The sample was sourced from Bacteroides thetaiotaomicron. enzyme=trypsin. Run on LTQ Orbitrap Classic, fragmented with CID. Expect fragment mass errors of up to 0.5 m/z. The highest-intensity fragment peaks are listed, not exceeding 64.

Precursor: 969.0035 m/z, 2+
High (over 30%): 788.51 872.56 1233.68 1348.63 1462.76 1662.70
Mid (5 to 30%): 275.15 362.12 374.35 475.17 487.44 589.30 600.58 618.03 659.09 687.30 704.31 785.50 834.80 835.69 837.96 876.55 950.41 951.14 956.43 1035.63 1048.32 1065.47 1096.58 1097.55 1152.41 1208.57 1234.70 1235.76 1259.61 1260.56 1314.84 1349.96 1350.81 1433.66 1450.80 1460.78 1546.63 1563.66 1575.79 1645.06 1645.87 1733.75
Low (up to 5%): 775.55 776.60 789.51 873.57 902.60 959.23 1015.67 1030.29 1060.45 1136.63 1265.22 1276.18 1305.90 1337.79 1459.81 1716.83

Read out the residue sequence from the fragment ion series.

For the precursor at m/z 969.0035 in charge state 2+, the neutral mass is 1935.992 Da.

y ions in order from the C-terminus, measured from water plus a proton (19.018):
y 275.15: +256.13 = a gap consistent with K/Q + K/Q
y 374.35: +99.20 = V
y 487.44: +113.09 = L/I
y 600.58: +113.14 = L/I
y 785.50: +184.92 = possibly A + N, or G + K/Q
y 872.56: +87.06 = S
y 1035.63: +163.07 = Y
y 1136.63: +101.00 = T
y 1233.68: +97.05 = P
y 1348.63: +114.95 = D
y 1462.76: +114.13 = N
y 1575.79: +113.03 = L/I
The whole peptide (MH+) lies 361.21 above the last y ion, matching a gap that this step does not resolve

Start at 1.007 (a proton) and follow the b series from the N-terminus:
b 362.12: +361.11 = a gap that this step does not resolve
b 475.17: +113.05 = L/I
b 589.30: +114.13 = N
b 704.31: +115.01 = D
b 1065.47: +361.16 = a gap that this step does not resolve
b 1152.41: +86.94 = S
b 1337.79: +185.38 = possibly A + N, or G + K/Q
b 1450.80: +113.01 = L/I
b 1563.66: +112.86 = L/I
b 1662.70: +99.04 = V
b 1733.75: +71.05 = A
Interval from the last b ion to the full peptide (MH+ less H2O): 185.24 = possibly A + N, or G + K/Q

Combined: <gap 361.11>LNDPTYS<gap 185.38>LLVA<gap 185.24>. These steps give only the mass of each gap. L = Leu or Ile.

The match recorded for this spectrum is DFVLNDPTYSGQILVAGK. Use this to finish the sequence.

- DFV: calculated 361.164, observed 361.11
- GQ: calculated 185.080, observed 185.38
- GK: calculated 185.116, observed 185.24
The peptide's calculated mass is 1935.994 Da.

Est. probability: 99%
Marked peaks: 275.15 (y3), 374.35 (y4), 487.44 (y5), 600.58 (y6), 785.50 (y8), 872.56 (y9), 1035.63 (y10), 1136.63 (y11), 1233.68 (y12), 1348.63 (y13), 1462.76 (y14), 1575.79 (y15), 788.51 (y15^2), 837.96 (y16^2), 362.12 (b3), 475.17 (b4), 589.30 (b5), 704.31 (b6), 1065.47 (b9), 1152.41 (b10), 1337.79 (b12), 1450.80 (b13), 1563.66 (b14), 1662.70 (b15), 1733.75 (b16), 687.30 (b6-17), 1048.32 (b9-17), 1433.66 (b13-17), 1546.63 (b14-17), 1716.83 (b16-17), 873.57 (y9 M+1), 1234.70 (y12 M+1)